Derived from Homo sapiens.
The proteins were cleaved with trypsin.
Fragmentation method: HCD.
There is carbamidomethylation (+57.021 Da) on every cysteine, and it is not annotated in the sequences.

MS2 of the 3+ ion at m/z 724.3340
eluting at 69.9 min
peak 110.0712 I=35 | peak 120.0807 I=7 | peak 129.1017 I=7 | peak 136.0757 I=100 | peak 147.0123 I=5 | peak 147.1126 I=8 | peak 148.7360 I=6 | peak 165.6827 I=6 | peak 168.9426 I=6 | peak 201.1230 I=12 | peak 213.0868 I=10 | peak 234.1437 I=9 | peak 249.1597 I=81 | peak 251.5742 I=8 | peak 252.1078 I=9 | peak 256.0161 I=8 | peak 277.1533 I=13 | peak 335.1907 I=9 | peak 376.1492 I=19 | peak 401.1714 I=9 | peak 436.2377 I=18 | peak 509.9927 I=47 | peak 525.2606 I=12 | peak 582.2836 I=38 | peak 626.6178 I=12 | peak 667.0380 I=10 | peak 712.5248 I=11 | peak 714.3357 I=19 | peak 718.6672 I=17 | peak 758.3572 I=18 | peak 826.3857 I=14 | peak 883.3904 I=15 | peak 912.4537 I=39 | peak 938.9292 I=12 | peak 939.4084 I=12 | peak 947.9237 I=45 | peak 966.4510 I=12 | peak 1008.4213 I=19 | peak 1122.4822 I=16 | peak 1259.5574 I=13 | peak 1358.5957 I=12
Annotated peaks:
147.11  y1+
234.14  y2+
335.19  y3+
436.24  y4+
714.34  y6+
1008.42  y8+
1122.48  y9+
1259.56  y10+
1358.60  y11+
826.39  y14++
883.39  y15++
947.92  y16++
277.15  b2+
912.45  b8+
525.26  b9++
582.28  b10++
129.10  y1-H2O+
938.93  y16-H2O++
939.41  y16-NH3++
249.16  a2+
718.67  precursor-NH3+++
252.11  internal NH
110.07  immonium H
136.08  immonium Y
Sequence: YIENHGVVHNMYYN(+0.98)TTSK
Confidence in the match: 99%
Next best: none close
Mods: deamidation on N14
Precursor error: +0.6 ppm
Backbone bonds with an ion: 12 of 17
From protein: Ectonucleotide pyrophosphatase/phosphodiesterase family member 7 (ENPP7, Q6UWV6)
Species: Homo sapiens
Observed mass: 2169.980 Da